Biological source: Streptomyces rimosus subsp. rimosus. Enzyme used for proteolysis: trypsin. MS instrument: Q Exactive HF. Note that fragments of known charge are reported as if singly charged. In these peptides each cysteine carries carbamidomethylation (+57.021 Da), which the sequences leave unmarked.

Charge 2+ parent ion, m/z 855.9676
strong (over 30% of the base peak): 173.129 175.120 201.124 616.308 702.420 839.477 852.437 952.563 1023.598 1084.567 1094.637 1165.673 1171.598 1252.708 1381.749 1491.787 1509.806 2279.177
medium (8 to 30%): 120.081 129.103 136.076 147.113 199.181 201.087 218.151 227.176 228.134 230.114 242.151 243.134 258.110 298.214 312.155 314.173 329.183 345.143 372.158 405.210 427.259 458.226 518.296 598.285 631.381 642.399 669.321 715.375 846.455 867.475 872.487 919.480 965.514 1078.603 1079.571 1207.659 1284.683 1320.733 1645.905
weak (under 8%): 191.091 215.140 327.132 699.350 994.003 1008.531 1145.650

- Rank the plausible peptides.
  LLAELSPDTEPGITVR
P(correct): 0.99

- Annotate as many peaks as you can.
  175.120	y1
199.181	a2
227.176	b2
298.214	b3
427.259	b4
642.399	y6
872.487	y8
1084.567	y10
1171.598	y11
1284.683	y12
Another precursor seems to contribute: TVQESAAALHALLTER (2+, m/z 855.46): b2 201.124, b3 329.183, y3 405.210, b4 458.226, y4 518.296, y5 631.381, y6 702.420, y7 839.477, y8 952.563, y9 1023.598, y10 1094.637, y11 1165.673, y12 1252.708, y13 1381.749, y14 1509.806